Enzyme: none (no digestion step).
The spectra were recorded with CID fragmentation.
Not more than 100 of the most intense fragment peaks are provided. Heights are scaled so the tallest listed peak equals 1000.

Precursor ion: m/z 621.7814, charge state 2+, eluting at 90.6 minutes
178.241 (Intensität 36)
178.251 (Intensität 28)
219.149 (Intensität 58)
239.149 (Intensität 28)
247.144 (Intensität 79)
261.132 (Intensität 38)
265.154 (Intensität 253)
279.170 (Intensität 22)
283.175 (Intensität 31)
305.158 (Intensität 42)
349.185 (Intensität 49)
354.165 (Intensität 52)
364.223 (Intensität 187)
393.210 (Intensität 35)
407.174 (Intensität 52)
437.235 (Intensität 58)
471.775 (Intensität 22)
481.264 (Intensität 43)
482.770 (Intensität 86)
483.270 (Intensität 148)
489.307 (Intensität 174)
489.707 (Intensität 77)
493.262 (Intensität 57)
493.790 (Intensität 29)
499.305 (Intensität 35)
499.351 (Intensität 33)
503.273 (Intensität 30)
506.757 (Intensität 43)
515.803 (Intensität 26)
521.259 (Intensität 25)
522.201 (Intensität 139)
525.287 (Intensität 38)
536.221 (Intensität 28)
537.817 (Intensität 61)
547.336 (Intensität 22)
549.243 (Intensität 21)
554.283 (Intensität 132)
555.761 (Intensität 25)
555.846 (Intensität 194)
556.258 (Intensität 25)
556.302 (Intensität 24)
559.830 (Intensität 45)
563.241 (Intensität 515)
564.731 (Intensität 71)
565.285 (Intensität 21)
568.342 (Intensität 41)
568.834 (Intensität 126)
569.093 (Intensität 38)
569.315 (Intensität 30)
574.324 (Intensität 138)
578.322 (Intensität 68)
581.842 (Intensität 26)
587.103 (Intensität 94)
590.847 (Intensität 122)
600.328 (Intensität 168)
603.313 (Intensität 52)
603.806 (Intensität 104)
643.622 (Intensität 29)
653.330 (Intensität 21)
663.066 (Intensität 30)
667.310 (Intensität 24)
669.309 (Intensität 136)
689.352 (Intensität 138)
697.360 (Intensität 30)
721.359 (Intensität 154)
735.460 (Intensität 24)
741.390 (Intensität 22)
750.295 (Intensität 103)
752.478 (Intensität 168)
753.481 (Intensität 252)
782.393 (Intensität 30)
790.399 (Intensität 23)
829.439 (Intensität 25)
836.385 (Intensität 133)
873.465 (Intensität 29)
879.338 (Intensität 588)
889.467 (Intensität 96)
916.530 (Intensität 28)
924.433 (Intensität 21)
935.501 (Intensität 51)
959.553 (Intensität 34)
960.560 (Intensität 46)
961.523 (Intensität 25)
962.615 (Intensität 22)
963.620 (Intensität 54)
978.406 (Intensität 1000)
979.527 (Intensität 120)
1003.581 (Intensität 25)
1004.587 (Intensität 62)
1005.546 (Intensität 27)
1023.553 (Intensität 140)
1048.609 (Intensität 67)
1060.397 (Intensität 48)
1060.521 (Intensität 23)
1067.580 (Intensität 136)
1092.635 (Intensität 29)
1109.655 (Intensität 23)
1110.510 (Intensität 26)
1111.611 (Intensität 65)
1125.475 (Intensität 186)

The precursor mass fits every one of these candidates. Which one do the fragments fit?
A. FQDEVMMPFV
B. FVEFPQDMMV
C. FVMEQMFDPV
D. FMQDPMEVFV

Candidate D.

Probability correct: 99%
Annotated peaks:
mz,ion
247.144,y2-18
265.154,y2
364.223,y3
407.174,b3
493.262,y4
522.201,b4
721.359,y6
750.295,b6
836.385,y7
879.338,b7
978.406,b8
1125.475,b9